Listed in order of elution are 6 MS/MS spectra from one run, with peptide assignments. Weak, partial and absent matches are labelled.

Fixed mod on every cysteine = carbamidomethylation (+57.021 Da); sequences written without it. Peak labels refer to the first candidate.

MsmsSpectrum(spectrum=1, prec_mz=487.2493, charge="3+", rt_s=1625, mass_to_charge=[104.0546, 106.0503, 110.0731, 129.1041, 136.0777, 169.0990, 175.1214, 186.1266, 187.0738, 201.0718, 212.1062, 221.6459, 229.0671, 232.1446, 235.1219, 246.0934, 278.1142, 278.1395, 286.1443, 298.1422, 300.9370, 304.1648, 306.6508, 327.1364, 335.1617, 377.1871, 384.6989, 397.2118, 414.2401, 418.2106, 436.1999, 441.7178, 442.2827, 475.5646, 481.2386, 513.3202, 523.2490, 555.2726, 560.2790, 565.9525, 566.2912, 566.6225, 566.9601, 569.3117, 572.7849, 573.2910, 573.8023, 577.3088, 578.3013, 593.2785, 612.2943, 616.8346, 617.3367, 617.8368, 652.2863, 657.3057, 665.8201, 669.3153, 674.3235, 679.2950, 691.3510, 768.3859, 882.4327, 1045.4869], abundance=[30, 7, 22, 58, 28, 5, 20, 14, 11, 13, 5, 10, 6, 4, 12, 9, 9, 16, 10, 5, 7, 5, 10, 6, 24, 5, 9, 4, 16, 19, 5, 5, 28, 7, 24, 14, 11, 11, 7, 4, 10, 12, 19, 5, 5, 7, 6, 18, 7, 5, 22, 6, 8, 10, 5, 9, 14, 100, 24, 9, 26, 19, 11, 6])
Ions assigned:
* 110.0731 = imm H
* 136.0777 = imm Y
* 169.0990 = b2-NH3
* 175.1214 = y1
* 186.1266 = b2
* 187.0738 = internal GE
* 278.1395 = y4++
* 286.1443 = internal GEV
* 298.1422 = b3-NH3
* 304.1648 = y2
* 306.6508 = y5++
* 335.1617 = y6++
* 377.1871 = internal VYN
* 384.6989 = y7++
* 397.2118 = b4-NH3
* 414.2401 = b4
* 418.2106 = y3
* 441.7178 = y8++
* 481.2386 = precursor-NH3+++
* 523.2490 = y9++
* 555.2726 = y4
* 560.2790 = b5-NH3
* 572.7849 = y10++
* 573.2910 = y10++ isotope
* 577.3088 = b5
* 612.2943 = y5
* 652.2863 = y6-NH3
* 657.3057 = y12-NH3++
* 665.8201 = y12++
* 669.3153 = y6
* 674.3235 = b6-NH3
* 691.3510 = b6
* 768.3859 = y7
* 882.4327 = y8
* 1045.4869 = y9
Candidates, best first: {"KGEVYNVGGHNER as its M+1 isotope": "very strong"}

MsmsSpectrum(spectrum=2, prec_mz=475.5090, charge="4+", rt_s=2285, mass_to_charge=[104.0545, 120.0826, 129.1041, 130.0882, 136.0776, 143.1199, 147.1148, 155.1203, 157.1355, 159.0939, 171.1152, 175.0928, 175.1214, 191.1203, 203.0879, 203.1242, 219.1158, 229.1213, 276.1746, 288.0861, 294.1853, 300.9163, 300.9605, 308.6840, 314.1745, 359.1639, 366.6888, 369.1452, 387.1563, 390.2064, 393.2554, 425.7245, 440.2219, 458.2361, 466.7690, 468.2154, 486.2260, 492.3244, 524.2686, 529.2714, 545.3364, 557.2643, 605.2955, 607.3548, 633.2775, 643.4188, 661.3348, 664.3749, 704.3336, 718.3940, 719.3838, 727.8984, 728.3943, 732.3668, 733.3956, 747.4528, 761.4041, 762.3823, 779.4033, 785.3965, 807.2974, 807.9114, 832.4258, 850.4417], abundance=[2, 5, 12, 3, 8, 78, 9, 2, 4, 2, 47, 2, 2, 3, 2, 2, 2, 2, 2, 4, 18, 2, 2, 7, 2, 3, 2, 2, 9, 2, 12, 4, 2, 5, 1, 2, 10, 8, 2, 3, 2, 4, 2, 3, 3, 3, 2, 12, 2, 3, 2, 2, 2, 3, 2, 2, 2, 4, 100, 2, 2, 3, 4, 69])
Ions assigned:
* 129.1041 = y1-H2O
* 130.0882 = y1-NH3
* 136.0776 = imm Y
* 143.1199 = a2
* 147.1148 = y1
* 171.1152 = b2
* 643.4188 = y6
* 719.3838 = y14-NH3++
* 727.8984 = y14++
* 728.3943 = y14++ isotope
* 807.9114 = y15++
Candidates, best first: {"VAICGGDAGKYYPSALKK as its M+1 isotope": "moderate"}

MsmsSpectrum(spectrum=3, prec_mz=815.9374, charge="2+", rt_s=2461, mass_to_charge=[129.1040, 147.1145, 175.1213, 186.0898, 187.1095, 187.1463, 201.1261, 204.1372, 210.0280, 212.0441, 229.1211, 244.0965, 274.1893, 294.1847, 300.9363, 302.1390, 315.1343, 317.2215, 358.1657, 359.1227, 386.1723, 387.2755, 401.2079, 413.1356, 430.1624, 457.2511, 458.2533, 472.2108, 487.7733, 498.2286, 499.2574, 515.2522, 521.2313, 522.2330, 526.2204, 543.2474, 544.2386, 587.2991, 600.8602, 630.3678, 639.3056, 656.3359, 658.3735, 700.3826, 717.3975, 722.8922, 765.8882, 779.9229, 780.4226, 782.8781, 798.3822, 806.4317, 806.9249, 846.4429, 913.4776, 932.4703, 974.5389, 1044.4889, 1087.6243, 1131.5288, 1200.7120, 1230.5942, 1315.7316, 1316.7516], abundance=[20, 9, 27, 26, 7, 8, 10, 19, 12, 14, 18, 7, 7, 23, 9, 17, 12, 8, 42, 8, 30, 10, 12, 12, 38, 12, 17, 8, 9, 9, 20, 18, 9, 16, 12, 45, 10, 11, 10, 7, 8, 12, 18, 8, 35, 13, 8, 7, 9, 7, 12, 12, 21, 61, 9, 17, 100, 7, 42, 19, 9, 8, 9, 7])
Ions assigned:
* 175.1213 = y1
* 186.0898 = b2
* 201.1261 = internal DL-CO
* 229.1211 = internal DL
* 244.0965 = internal NE
* 274.1893 = y2
* 315.1343 = b3
* 358.1657 = internal EDL
* 359.1227 = internal NED
* 387.2755 = y3
* 413.1356 = b4-NH3
* 430.1624 = b4
* 472.2108 = internal NEDL
* 487.7733 = y8++
* 515.2522 = a5
* 526.2204 = b5-NH3
* 543.2474 = b5
* 600.8602 = y10++
* 630.3678 = y5
* 639.3056 = b6-NH3
* 656.3359 = b6
* 658.3735 = y11++
* 717.3975 = y6
* 722.8922 = y12++
* 779.9229 = y13++
* 780.4226 = y13++ isotope
* 806.4317 = precursor-H2O++
* 806.9249 = precursor-NH3++
* 846.4429 = y7
* 913.4776 = b8
* 974.5389 = y8
* 1087.6243 = y9
* 1200.7120 = y10
* 1315.7316 = y11
Candidates, best first: {"ANEDLIKESNEIVR as its M+1 isotope": "very strong"}

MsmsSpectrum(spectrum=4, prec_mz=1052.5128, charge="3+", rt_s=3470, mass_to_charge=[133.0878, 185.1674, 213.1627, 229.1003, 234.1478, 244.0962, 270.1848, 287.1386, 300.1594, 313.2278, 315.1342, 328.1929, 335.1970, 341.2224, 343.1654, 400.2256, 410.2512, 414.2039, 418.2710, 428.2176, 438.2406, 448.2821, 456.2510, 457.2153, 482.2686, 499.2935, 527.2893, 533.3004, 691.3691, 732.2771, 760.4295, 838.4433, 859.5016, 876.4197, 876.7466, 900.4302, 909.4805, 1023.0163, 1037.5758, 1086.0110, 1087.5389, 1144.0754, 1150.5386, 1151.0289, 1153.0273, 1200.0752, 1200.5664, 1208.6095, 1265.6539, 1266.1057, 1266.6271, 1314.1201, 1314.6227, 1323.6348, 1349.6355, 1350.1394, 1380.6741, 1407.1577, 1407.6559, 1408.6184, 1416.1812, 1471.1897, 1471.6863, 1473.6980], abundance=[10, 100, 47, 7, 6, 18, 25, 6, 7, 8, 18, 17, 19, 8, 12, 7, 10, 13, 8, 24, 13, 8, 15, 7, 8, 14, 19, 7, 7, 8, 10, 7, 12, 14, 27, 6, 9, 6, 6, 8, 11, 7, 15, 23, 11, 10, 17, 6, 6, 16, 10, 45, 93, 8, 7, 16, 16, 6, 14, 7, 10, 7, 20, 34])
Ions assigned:
* 185.1674 = a2
* 213.1627 = b2
* 244.0962 = internal GAD
* 270.1848 = b3
* 313.2278 = a4
* 315.1342 = internal GADA
* 335.1970 = y3
* 341.2224 = b4
* 343.1654 = internal VGAD
* 438.2406 = b5-H2O
* 448.2821 = y4
* 456.2510 = b5
* 457.2153 = internal PMVE
* 499.2935 = a6
* 527.2893 = b6
* 691.3691 = y6
* 732.2771 = internal PMVECD
* 838.4433 = y7
* 909.4805 = y8
* 1037.5758 = y9
* 1086.0110 = y19++
* 1150.5386 = y20++
* 1200.0752 = y21++
* 1200.5664 = y21++ isotope
* 1314.1201 = y23++
* 1314.6227 = y23++ isotope
* 1349.6355 = y24++
* 1350.1394 = y24++ isotope
* 1407.1577 = y25++
* 1407.6559 = y25++ isotope
* 1471.1897 = y27++
* 1471.6863 = y27++ isotope
Candidates, best first: {"LVGADAPMVECDVATDEDVEKAFNEISTK as its M+2 isotope": "very strong"}

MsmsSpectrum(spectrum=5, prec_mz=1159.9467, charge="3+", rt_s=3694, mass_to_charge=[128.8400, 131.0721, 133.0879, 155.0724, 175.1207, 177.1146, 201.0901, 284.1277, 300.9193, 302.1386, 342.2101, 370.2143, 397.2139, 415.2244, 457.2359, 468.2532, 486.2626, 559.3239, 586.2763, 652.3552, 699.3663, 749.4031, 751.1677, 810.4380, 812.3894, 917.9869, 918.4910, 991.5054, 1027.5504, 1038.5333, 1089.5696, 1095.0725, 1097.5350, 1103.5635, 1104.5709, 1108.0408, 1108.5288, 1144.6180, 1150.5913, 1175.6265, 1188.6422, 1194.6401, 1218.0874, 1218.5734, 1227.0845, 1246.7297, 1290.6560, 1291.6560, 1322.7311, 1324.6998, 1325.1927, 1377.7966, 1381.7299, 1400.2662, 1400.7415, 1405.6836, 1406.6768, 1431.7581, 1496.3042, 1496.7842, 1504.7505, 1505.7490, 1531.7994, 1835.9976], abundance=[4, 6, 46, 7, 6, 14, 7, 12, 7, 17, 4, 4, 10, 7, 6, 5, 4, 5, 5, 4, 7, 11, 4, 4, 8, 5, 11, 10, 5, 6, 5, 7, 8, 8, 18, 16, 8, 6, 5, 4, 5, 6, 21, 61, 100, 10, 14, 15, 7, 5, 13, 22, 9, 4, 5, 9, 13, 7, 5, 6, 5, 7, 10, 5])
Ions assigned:
* 175.1207 = y1
* 201.0901 = b2
* 284.1277 = b3-H2O
* 302.1386 = b3
* 397.2139 = b4-H2O
* 415.2244 = b4
* 468.2532 = b5-H2O
* 486.2626 = b5
* 652.3552 = y6
* 749.4031 = y7
* 810.4380 = b8-H2O
* 991.5054 = y10
* 1038.5333 = y21++
* 1095.0725 = y22++
* 1144.6180 = y23++
* 1175.6265 = y12
* 1290.6560 = y13
* 1291.6560 = b26-NH3++
* 1324.6998 = y26++
* 1325.1927 = y26++ isotope
* 1400.7415 = b13
* 1431.7581 = y28++
Candidates, best first: {"AETIAQTLNM(ox)VVLADDSGLKVDALGGQPGVYSAR as its M+2 isotope": "weak", "AETIAQTLN(deam)M(ox)VVLADDSGLKVDALGGQPGVYSAR as its M+1 isotope": "very weak"}
Deamidation and a 13C precursor both add about 1 Da.

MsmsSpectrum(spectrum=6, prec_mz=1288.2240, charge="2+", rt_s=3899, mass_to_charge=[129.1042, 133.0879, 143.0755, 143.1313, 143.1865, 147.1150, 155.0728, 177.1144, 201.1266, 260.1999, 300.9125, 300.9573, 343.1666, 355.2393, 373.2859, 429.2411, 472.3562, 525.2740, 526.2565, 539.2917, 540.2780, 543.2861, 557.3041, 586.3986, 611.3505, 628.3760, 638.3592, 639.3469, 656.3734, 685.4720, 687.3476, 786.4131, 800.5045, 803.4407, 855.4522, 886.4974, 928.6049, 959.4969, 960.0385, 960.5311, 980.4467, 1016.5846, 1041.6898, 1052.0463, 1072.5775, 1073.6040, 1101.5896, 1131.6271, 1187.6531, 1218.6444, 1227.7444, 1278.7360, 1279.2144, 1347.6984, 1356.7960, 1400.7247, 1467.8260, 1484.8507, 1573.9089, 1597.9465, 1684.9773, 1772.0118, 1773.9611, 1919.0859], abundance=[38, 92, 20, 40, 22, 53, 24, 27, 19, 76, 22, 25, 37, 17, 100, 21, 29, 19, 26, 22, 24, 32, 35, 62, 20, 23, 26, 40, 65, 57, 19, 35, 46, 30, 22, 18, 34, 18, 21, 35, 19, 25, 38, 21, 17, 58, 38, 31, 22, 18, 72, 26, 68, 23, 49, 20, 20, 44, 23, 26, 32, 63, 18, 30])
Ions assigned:
* 129.1042 = y1-H2O
* 147.1150 = y1
* 201.1266 = b2
* 260.1999 = y2
* 343.1666 = internal LDN
* 373.2859 = y3
* 429.2411 = b4
* 472.3562 = y4
* 525.2740 = b5-H2O
* 526.2565 = b5-NH3
* 543.2861 = b5
* 586.3986 = y5
* 628.3760 = a6
* 638.3592 = b6-H2O
* 639.3469 = b6-NH3
* 656.3734 = b6
* 685.4720 = y6
* 786.4131 = b7-NH3
* 800.5045 = y7
* 803.4407 = b7
* 886.4974 = y16++
* 928.6049 = y8
* 959.4969 = b9-H2O
* 960.0385 = y17++
* 1016.5846 = y18++
* 1041.6898 = y9
* 1052.0463 = b19++
* 1072.5775 = b10-H2O
* 1073.6040 = y19++
* 1101.5896 = b20++
* 1187.6531 = y21++
* 1218.6444 = b11
* 1227.7444 = y11
* 1278.7360 = precursor-H2O++
* 1279.2144 = precursor-NH3++
* 1347.6984 = b12
* 1356.7960 = y12
* 1467.8260 = y13-NH3
* 1484.8507 = y13
* 1597.9465 = y14
* 1684.9773 = y15
* 1772.0118 = y16
* 1919.0859 = y17
Candidates, best first: {"VTLDNLFSSLQEGELKDVNVIIK as its M+1 isotope": "very strong"}

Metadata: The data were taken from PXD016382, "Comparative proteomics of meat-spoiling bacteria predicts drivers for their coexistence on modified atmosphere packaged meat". Recorded for this sample: material: bacterial cells; medium: meat simulation medium; time: exponential growth phase. Proteins were subjected to digestion with trypsin. Fragmentation by HCD; spectra measured on Q Exactive HF-X.